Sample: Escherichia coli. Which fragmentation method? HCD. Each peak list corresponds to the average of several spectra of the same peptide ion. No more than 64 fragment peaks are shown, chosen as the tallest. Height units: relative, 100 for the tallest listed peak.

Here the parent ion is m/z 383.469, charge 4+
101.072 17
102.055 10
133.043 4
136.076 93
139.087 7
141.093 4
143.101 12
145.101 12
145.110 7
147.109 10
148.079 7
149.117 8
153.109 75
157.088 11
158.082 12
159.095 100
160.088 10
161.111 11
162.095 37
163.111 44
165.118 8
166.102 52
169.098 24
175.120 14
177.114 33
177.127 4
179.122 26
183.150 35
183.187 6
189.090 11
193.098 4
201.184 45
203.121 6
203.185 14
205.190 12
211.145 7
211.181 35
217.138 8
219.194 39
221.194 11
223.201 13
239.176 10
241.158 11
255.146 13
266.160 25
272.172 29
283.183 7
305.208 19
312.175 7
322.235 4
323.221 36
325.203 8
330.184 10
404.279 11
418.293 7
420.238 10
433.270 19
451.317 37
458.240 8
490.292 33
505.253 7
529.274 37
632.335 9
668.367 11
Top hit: [iTRAQ8plex]-QGYPIGC[Carbamidomethyl]K[iTRAQ8plex]
Confidence in the match: almost certain, 99%
Mods: an iTRAQ 8-plex tag on the N-terminus, carbamidomethylation on C7 and an iTRAQ 8-plex tag on K8
Elemental formula: C54[13C]14H111N17[15N]2O18S
Matched intensity: 18%
Bond coverage: 4 of 7
Stretches of unproven order: Y3-I5, G6-C7
Peak labels: 451.32 = y1, 668.37 = y3, 433.27 = b1, 490.29 = b2, 101.07 = Q immonium, 133.04 = C(cam) immonium, 136.08 = Y immonium, 305.21 = intact tag